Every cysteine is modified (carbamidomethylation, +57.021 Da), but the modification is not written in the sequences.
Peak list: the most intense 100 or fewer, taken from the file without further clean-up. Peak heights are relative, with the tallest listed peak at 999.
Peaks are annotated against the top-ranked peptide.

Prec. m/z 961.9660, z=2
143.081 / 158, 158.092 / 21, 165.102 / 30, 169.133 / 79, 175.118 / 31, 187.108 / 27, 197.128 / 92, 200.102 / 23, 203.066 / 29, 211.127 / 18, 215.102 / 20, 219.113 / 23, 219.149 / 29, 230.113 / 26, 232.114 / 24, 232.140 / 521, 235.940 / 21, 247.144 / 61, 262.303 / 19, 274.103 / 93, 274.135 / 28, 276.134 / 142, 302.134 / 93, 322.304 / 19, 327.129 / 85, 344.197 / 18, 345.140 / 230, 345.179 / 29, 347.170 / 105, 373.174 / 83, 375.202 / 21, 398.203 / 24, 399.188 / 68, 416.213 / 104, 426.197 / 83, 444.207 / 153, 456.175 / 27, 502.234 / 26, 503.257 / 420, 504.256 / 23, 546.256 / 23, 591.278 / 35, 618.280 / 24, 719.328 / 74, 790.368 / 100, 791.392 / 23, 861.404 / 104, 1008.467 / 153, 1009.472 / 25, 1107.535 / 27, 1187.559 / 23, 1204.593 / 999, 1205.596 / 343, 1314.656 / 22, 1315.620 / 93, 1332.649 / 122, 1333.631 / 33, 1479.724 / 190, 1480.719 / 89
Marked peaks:
175.118 → y1+ +R
232.140 → y2+ +G
347.170 → y3+ +D
503.257 → y5+ +GV
618.280 → y6+ +D
790.368 → y8+ +AT
861.404 → y9+ +A
1008.467 → y10+ +F
1107.535 → y11+ +V
1332.649 → y13+ +QP
1479.724 → y14+ +F
143.081 → b2+ +AA
230.113 → b3+ +S
345.140 → b4+ +D
444.207 → b5+ +V
591.278 → b6+ +F
719.328 → b7+ +Q
1204.593 → b12+
158.092 → y1-NH3+
1314.656 → y13-H2O+
1315.620 → y13-NH3+
327.129 → b4-H2O+
426.197 → b5-H2O+
1187.559 → b12-NH3+
416.213 → a5+
169.133 → int PV-CO
187.108 → int DV-CO
197.128 → int PV
203.066 → int SD
215.102 → int DV
219.113 → int FA
219.149 → int VF-CO
247.144 → int VF
274.103 → int ASD
276.134 → int FQ
302.134 → int SDV
344.197 → int PVF
373.174 → int ASDV
375.202 → int VFQ
504.256 → y5+ M+1
1009.472 → y10+ M+1
1205.596 → b12+ M+1
1480.719 → y14+ M+1
Match: AASDVFQPVFAATDGVDGR, near certain, 99%
Calculated mass: 1921.9170 Da | Error: +0.2 ppm | Share of listed intensity explained: 92% | Bonds covered: 16 of 18 | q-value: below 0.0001 | Observed mass: 1921.917 Da

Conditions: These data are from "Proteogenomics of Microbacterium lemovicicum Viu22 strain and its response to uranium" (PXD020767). Sample origin: Microbacterium sp. LEw-1055. The sample: strain: Viu22. Protease for the digest: trypsin. Instrument: Q Exactive HF.